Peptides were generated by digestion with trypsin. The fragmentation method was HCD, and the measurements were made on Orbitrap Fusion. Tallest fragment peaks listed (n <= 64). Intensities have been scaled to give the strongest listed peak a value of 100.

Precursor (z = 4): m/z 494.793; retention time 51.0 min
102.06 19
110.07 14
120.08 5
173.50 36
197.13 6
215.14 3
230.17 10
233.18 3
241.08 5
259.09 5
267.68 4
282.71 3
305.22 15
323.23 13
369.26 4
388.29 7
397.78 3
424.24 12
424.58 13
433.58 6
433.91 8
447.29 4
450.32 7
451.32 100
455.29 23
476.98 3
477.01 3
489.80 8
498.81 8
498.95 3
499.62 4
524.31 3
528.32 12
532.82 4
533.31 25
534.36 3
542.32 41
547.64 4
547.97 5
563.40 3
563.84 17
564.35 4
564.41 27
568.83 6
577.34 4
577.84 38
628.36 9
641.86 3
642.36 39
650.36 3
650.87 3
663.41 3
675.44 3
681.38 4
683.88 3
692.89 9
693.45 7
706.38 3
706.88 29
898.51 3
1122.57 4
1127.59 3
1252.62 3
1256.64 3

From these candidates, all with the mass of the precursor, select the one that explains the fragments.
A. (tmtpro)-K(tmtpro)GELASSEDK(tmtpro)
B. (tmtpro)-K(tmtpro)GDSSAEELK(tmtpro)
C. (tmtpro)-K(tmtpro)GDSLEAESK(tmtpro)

(tmtpro)-K(tmtpro)GDSSAEELK(tmtpro), listed as B.

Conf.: almost certain, 99%
Peak annotations: 451.32: y1, 564.41: y2, 282.71: y2^2, 693.45: y3, 369.26: b1^2, 397.78: b2^2, 455.29: b3^2, 498.81: b4^2, 542.32: b5^2, 577.84: b6^2, 642.36: b7^2, 706.88: b8^2, 675.44: y3-H2O, 489.80: b4-H2O^2, 533.31: b5-H2O^2, 568.83: b6-H2O^2, 241.08: EE-H2O internal, 259.09: EE internal, 102.06: imm. E, 305.22: tag ion